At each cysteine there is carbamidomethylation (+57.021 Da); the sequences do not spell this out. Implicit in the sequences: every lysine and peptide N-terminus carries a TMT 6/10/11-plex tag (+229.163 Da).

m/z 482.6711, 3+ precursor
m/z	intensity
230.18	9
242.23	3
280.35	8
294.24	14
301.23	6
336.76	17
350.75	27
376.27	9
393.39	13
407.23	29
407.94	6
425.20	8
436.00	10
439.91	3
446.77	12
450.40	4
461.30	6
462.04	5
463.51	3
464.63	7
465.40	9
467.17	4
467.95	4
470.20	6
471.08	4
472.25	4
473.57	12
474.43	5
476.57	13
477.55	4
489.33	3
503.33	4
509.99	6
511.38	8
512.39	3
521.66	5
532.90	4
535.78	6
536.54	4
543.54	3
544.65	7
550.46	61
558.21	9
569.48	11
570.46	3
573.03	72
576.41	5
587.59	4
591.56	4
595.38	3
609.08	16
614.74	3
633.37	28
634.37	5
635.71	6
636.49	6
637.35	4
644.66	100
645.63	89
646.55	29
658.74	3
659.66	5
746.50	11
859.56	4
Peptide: KIIGSLK - very strong
Chemical formula: C59[13C]12H127N12[15N]3O15 | Calculated mass: 1444.9950 Da | Precursor mass error: -2.4 ppm | Share of listed intensity explained: 18% | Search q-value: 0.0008 | Precursor neutral mass: 1444.991 Da
Assignments: 376.27 is y1, 489.33 is y2, 576.41 is y3, 633.37 is y4, 746.50 is y5, 859.56 is y6, 294.24 is b1(2+), 350.75 is b2(2+), 407.23 is b3(2+), 436.00 is b4(2+), 634.37 is y4+i

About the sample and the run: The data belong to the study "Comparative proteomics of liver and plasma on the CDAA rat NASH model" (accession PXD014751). Origin (species): Rattus norvegicus. Experimental condition: strain: Han Wistar (RjHan:WI); time: 12 weeks on diet; diet: CDAA and CSAA animals mixed in one TMT plex. Protein cleavage by trypsin. Acquired on Orbitrap Fusion Lumos with CID. Fragment m/z values are accurate only to about 0.5.